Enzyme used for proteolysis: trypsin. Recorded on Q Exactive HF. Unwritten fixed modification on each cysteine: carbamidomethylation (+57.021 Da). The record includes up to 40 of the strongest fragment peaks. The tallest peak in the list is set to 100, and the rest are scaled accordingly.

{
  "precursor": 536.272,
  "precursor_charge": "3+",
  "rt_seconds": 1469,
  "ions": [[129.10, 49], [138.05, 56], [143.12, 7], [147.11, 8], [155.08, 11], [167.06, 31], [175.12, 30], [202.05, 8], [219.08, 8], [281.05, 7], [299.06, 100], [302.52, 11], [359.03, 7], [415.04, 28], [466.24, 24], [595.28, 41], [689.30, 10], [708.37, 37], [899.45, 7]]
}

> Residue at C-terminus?
R, that is, arginine.

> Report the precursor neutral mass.
That works out to 1605.794 Da: (m/z − 1.00728) × 3.

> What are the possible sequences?
AM(ox)AQRDPLIEYQR
Match probability: 0.99
Close rivals: none in contention

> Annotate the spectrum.
155.08 b(2)-CH4SO, 175.12 y(1), 219.08 b(2), 466.24 y(3), 595.28 y(4), 689.30 b(6), 708.37 y(5)

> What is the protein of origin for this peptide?
Protein translocase subunit SecA (secA, A0A147F6V5, Microbacterium testaceum), residues 793 to 805 (not unique: other genes encoding it, 1).

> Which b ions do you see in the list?
b2 and b6.